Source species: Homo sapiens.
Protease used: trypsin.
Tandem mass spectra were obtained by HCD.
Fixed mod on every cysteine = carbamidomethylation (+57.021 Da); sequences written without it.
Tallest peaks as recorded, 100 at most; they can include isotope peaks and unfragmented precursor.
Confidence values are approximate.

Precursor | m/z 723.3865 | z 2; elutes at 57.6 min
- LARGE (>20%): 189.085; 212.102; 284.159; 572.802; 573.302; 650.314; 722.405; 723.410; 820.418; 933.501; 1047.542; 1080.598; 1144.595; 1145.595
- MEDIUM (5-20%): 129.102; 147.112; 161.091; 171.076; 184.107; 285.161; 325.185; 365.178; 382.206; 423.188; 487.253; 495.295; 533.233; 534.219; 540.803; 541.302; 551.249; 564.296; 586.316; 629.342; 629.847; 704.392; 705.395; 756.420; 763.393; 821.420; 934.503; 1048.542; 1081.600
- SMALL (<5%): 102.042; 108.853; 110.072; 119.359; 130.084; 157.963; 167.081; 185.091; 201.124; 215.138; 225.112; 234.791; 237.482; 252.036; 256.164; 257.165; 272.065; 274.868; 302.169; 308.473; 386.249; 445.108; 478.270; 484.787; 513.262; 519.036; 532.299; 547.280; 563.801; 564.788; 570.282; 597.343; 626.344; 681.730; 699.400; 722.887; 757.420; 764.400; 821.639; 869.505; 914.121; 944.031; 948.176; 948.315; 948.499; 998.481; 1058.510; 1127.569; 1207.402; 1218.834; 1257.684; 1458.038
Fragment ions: 129.102 y1-H2O, 130.084 y1-NH3, 147.112 y1, 161.091 a2, 171.076 b2-H2O, 184.107 internal-PN-CO, 189.085 b2, 212.102 internal-PN, 215.138 internal-TL, 284.159 b3-H2O, 285.161 b3-H2O 13C, 302.169 b3, 325.185 internal-LPN, 382.206 y6^2, 423.188 y3, 513.262 b5, 533.233 y4-H2O, 534.219 y4-NH3, 540.803 y10-CH4SO^2, 541.302 y10-CH4SO^2 13C, 551.249 y4, 563.801 y10-H2O^2, 564.296 y10-NH3^2, 572.802 y10^2, 573.302 y10^2 13C, 586.316 y5-CH4SO, 597.343 y11-CH4SO^2, 626.344 b6, 629.342 y11^2, 629.847 y11^2 13C, 650.314 y5, 699.400 y6-CH4SO, 756.420 y7-CH4SO, 757.420 y7-CH4SO 13C, 763.393 y6, 764.400 y6 13C, 820.418 y7, 821.420 y7 13C, 869.505 y8-CH4SO, 933.501 y8, 934.503 y8 13C, 1047.542 y9, 1048.542 y9 13C, 1080.598 y10-CH4SO, 1081.600 y10-CH4SO 13C, 1127.569 y10-NH3, 1144.595 y10, 1145.595 y10 13C, 1257.684 y11
Putative IDs:
  STLPNLGLVQM[Oxidation]EK	very high, 99%
Modifications: oxidation on M11
Calculated monoisotopic mass: 1444.7596 Da
Precursor mass error: -0.8 ppm
Explained intensity: 79%
Bonds covered: 10 of 12
Source protein: TBC1 domain family member 1 (TBC1D1, Q86TI0)
Position in protein: 1028-1040
Species: Homo sapiens
Measured neutral mass: 1444.758 Da
Order not fixed by the main ion series: S1-T2, M11-E12